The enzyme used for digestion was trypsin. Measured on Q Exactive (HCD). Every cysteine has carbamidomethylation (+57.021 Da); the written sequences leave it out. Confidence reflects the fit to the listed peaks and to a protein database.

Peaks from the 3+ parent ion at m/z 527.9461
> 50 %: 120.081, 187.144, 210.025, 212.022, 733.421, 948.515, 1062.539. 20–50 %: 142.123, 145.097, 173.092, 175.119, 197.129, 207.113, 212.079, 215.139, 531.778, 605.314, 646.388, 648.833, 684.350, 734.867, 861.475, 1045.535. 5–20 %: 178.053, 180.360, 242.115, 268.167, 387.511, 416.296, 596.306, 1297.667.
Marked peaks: {"175.119": "y(1) +R", "416.296": "y(3) +LK", "646.388": "y(5) +TE", "733.421": "y(6) +S", "861.475": "y(7) +Q", "948.515": "y(8) +S", "1062.539": "y(9) +N", "531.778": "y(9) 2+", "605.314": "y(10) 2+ +F", "648.833": "y(11) 2+ +S", "684.350": "y(12) 2+ +A", "734.867": "y(13) 2+ +T", "215.139": "b(2) +IT", "1045.535": "y(9)-NH3", "596.306": "y(10)-H2O 2+", "197.129": "b(2)-H2O", "268.167": "b(3)-H2O", "187.144": "a(2)", "145.097": "int(TA-CO)", "173.092": "int(TA)", "120.081": "imm F"}
Suggested sequence: ITASFNSQSTELKR, near certain, 99%
Mods: none
Precursor error: +0.4 ppm
Matched intensity: 73%
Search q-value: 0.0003
Observed mass: 1580.816 Da
Residues whose order the peaks leave open: T10-E11, L12-K13